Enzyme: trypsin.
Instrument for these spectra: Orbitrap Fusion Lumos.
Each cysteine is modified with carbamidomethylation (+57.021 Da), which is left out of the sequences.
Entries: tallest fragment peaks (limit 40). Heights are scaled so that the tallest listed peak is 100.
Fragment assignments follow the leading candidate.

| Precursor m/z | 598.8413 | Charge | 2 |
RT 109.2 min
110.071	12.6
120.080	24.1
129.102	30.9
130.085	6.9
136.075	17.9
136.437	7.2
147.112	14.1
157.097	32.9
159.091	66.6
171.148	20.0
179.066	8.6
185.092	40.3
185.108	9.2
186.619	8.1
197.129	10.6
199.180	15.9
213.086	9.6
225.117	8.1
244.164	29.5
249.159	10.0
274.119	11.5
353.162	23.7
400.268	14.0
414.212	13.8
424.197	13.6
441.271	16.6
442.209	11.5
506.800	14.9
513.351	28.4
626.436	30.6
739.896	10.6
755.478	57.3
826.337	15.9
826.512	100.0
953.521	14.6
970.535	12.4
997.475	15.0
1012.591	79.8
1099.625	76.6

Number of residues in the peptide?
Residue count: 10.

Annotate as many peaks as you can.
y1 = 147.112, y2 = 244.164, y3 = 400.268, y4 = 513.351, y5 = 626.436, y6 = 755.478, y7 = 826.512, y8 = 1012.591, y8++ = 506.800, y9 = 1099.625, b2 = 185.092, b4 = 442.209, b8 = 953.521, y1-H2O = 129.102, y1-NH3 = 130.085, b3-H2O = 353.162, b4-H2O = 424.197, a2 = 157.097, a4 = 414.212, SW internal = 274.119, immonium W = 159.091

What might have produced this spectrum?
PSWAELLRPK (99%)

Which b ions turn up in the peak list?
b2, b4 and b8.